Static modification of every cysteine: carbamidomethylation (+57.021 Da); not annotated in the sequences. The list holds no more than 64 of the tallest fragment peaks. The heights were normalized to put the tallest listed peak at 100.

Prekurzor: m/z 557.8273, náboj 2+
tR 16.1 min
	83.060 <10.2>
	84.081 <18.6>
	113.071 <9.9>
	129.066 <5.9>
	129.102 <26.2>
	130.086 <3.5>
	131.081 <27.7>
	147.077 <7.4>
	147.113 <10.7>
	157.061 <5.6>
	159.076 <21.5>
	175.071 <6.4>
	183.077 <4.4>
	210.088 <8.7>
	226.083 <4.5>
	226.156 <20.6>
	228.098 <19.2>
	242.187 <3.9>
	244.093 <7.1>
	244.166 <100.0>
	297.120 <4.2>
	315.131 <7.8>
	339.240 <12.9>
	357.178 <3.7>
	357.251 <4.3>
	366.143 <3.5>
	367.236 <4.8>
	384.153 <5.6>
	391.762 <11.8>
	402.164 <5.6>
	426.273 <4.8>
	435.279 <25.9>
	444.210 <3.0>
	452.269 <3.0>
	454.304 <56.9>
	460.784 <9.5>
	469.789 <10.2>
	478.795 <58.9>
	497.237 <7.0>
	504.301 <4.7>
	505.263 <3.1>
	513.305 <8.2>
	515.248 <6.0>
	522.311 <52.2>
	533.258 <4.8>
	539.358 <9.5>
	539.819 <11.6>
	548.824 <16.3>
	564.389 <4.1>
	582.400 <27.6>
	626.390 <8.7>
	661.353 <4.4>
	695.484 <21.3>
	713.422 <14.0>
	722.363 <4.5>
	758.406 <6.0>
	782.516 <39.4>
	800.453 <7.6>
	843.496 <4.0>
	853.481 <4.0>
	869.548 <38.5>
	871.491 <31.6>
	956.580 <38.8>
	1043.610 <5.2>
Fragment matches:
  147.113 y1
  244.166 y2
  357.251 y3
  454.304 y4
  582.400 y5
  695.484 y6
  782.516 y7
  391.762 y7++
  869.548 y8
  435.279 y8++
  956.580 y9
  478.795 y9++
  1043.610 y10
  522.311 y10++
  159.076 b2
  533.258 b6
  661.353 b7
  758.406 b8
  871.491 b9
  129.102 y1-H2O
  130.086 y1-NH3
  226.156 y2-H2O
  339.240 y3-H2O
  426.273 y8-H2O++
  469.789 y9-H2O++
  513.305 y10-H2O++
  228.098 b3-H2O
  315.131 b4-H2O
  402.164 b5-H2O
  515.248 b6-H2O
  853.481 b9-H2O
  131.081 a2
  505.263 a6
  843.496 a9
  548.824 precursor-H2O++
  147.077 internal SS-CO
  157.061 internal SS-H2O
  175.071 internal SS
  242.187 internal LK
  84.081 imm(K-NH3)
Leading candidate: ASSSSLKPLPK
Assignment confidence: confident
Modified residues: none; Formula: C49H87N13O16; Matched intensity: 83%; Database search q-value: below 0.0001; Source protein: Uncharacterized protein (KIW84_031567, A0A9D5AVE4); Position in protein: 15-25; Species: Pisum sativum; Measured neutral mass: 1113.640 Da; Order not fixed by the main ion series: none

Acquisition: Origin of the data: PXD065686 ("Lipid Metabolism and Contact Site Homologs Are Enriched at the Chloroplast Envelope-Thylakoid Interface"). Species: Lathyrus oleraceus. Experimental condition: material: chloroplast membrane fraction; extract: sucrose gradient membrane fraction, in-gel tryptic digest. The digestion used trypsin. Source instrument: Orbitrap Eclipse.